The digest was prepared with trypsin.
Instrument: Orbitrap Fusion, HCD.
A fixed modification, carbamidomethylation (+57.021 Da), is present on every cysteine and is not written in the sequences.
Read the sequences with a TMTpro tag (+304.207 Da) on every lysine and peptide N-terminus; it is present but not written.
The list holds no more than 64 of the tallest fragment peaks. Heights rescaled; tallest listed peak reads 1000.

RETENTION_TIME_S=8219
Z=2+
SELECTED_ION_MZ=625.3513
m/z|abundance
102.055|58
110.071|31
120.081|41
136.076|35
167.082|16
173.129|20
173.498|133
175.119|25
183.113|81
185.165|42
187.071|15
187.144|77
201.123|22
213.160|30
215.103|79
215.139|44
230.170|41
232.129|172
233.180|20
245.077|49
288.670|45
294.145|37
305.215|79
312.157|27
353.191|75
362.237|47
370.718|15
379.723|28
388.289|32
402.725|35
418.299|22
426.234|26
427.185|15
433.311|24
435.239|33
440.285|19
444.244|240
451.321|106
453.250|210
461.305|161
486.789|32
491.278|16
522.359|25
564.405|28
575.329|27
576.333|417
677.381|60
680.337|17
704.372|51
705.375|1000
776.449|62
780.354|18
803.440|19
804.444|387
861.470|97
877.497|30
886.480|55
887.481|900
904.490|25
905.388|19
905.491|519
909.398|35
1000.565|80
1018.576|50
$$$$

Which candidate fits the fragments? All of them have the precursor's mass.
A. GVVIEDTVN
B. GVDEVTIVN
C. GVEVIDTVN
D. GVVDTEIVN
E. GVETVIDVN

GVDEVTIVN, choice B. Matching b and y ions: 4 for A, 8 for B, 4 for C, 6 for D and 4 for E.

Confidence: very high
Explained peaks: 705.375 = b4, 887.481 = b6-H2O, 905.491 = b6, 576.333 = b3, 804.444 = b5, 232.129 = y2, 461.305 = b2, 183.113 = int VT-H2O, 1000.565 = b7-H2O, 215.103 = y2-NH3, 305.215 = intact tag, 187.144 = int TI-CO, 776.449 = a5, 677.381 = a4, 102.055 = imm E, 1018.576 = b7, 245.077 = int DE, 362.237 = b1, 215.139 = int TI, 185.165 = int IV-CO, 213.160 = int IV, 877.497 = a6, 433.311 = a2, 201.123 = int VT, 173.129 = int VT-CO